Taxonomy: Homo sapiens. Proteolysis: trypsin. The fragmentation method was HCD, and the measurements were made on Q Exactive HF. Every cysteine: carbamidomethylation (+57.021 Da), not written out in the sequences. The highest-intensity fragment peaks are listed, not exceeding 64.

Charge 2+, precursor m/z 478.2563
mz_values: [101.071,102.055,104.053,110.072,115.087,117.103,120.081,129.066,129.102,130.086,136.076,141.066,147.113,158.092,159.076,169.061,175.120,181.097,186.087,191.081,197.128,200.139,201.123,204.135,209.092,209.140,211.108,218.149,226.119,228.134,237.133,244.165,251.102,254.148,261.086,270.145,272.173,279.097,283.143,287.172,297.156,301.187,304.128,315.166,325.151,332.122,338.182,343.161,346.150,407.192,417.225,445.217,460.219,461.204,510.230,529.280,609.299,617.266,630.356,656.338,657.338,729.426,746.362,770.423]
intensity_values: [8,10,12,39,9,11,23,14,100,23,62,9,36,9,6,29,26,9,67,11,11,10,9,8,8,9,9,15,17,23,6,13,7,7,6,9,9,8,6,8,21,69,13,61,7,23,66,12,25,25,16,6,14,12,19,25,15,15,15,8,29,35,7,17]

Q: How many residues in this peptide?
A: The peptide is 10 residues long.

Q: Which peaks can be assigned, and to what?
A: {"immonium Q": 101.07, "immonium M": 104.05, "y(1)-H2O": 129.10, "y(1)-NH3": 130.09, "y(1)": 147.11, "a(2)": 158.09, "b(2)-NH3": 169.06, "b(2)": 186.09, "y(2)": 204.14, "internal GAP": 226.12, "y(3)": 301.19, "b(4)-H2O": 338.18, "y(5)": 529.28, "y(7)": 657.34, "y(8)": 770.42}

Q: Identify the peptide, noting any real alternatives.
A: GQIGAPMPGK
Estimated probability: 99%

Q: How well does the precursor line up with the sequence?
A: theoretical_mz=478.2551; error=+2.5 ppm.

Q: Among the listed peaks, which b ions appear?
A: b2.

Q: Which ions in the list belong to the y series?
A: y1, y2, y3, y5, y7 and y8.